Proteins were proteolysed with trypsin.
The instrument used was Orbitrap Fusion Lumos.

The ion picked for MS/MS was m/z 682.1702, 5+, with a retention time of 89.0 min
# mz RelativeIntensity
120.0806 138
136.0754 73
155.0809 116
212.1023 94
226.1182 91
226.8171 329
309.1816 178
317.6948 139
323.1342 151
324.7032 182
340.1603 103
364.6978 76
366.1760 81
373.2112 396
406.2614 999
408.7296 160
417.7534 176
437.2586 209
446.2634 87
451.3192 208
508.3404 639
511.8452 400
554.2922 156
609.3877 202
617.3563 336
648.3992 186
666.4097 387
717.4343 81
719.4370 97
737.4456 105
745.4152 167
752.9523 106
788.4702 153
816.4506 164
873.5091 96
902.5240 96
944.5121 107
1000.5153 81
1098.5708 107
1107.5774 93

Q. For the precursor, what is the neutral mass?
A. In daltons, 3405.815, from (m/z − 1.00728) × 5.

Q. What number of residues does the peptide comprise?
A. Peptide length = 27 residues.

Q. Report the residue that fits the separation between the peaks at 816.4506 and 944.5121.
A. With a residue mass of 128.0586, glutamine (Q) matches the gap of 128.0615.

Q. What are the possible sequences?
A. [TMTpro]-TPNQAQYIANILDHDITFGVGPAGTGK[TMTpro] (confidence 99%)

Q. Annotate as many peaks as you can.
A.
120.08,imm(F)
136.08,imm(Y)
155.08,int. GP
212.10,int. PN
226.12,int. GPA
324.70,y(4)-H2O++
340.16,int. PNQ
366.18,int. LDH
406.26,b(1)
417.75,y(6)++
437.26,y(7)-H2O++
446.26,y(7)++
451.32,y(1)
508.34,y(2)
609.39,y(3)
617.36,b(3)
648.40,y(4)-H2O
666.41,y(4)
719.44,y(5)-H2O
737.45,y(5)
745.42,b(4)
816.45,b(5)
873.51,y(7)-H2O
944.51,b(6)
1098.57,b(17)-NH3++
1107.58,b(7)

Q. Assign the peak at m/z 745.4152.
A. The peak at m/z 745.4152 is the ion b(4), which here means the first 4 residues (TPNQ), charge 1+.

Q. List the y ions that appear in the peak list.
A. y1, y2, y3, y4, y5, y6 and y7.

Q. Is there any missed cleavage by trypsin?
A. It has none.

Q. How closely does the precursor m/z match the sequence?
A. We calculate m/z 682.1708, so the error is -0.9 ppm.